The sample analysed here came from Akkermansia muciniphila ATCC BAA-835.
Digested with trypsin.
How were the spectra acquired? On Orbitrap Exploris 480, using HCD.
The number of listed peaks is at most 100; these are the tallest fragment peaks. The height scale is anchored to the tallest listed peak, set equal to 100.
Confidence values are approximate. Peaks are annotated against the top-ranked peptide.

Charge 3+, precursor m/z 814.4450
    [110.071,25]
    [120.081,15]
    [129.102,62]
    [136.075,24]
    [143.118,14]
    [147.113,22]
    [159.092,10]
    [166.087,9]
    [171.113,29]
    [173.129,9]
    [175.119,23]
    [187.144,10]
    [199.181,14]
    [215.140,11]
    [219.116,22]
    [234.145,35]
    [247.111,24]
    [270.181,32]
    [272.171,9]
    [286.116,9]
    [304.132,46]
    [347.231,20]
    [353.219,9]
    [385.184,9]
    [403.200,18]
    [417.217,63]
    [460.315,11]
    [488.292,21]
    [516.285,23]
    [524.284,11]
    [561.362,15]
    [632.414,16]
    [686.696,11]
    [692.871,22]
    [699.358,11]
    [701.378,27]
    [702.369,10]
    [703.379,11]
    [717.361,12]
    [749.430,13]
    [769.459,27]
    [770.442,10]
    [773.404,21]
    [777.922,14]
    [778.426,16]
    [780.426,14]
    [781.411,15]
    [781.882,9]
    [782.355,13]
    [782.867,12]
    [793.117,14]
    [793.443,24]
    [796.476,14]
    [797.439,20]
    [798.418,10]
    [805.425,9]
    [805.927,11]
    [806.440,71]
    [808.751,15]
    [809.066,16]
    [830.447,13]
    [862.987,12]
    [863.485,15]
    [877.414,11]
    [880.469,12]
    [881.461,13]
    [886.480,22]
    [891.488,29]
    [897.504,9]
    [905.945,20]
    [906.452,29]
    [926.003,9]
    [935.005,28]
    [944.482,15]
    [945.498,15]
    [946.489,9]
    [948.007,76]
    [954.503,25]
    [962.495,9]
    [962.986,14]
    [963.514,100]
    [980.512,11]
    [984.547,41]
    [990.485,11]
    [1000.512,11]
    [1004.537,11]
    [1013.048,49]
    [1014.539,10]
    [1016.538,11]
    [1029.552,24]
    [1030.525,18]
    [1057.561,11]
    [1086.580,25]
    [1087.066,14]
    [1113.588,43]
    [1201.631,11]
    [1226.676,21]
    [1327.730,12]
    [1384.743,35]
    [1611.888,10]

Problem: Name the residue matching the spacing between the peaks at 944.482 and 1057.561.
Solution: Taking the difference yields 113.079, in agreement with leucine or isoleucine (L/I), residue mass 113.084.

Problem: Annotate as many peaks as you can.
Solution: immonium H at 110.071; y1-H2O at 129.102; a2 at 143.118; y1 at 147.113; b2 at 171.113; TL-CO internal at 187.144; TL internal at 215.140; VM[Oxidation]-CO internal at 219.116; y2 at 234.145; VM[Oxidation] internal at 247.111; b3 at 270.181; GVM[Oxidation] internal at 304.132; y3 at 347.231; b4-CH4SO at 353.219; GVM[Oxidation]V internal at 403.200; b4 at 417.217; y4 at 460.315; a5 at 488.292; b5 at 516.285; y5 at 561.362; y13²⁺ at 692.871; b8-H2O at 699.358; b8 at 717.361; y14²⁺ at 749.430; y7 at 769.459; y15²⁺ at 777.922; y15²⁺ 13C at 778.426; y16-H2O²⁺ at 797.439; y16²⁺ at 806.440; prec-NH3³⁺ at 808.751; b9 at 830.447; y17²⁺ at 862.987; y17²⁺ 13C at 863.485; y18²⁺ at 891.488; y8 at 897.504; y19-H2O²⁺ at 926.003; y19²⁺ at 935.005; b11 at 944.482; y20-H2O²⁺ at 954.503; y20²⁺ at 963.514; y9 at 984.547; y21-NH3²⁺ at 1004.537; y21²⁺ at 1013.048; b12 at 1057.561; y22²⁺ at 1086.580; y10 at 1113.588; y11 at 1226.676; y12 at 1327.730; y13 at 1384.743; y16 at 1611.888

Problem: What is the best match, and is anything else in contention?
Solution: IGVM[Oxidation]VGSGIGGLGTLESQHATLLSK
ID confidence: very strong
Other possibilities: none found
Another precursor seems to contribute: LISLDSLLANNKNGR [z=2] - y1 at 175.119; y6 at 702.369; y7 at 773.404; y8 at 886.480; y11 at 1201.631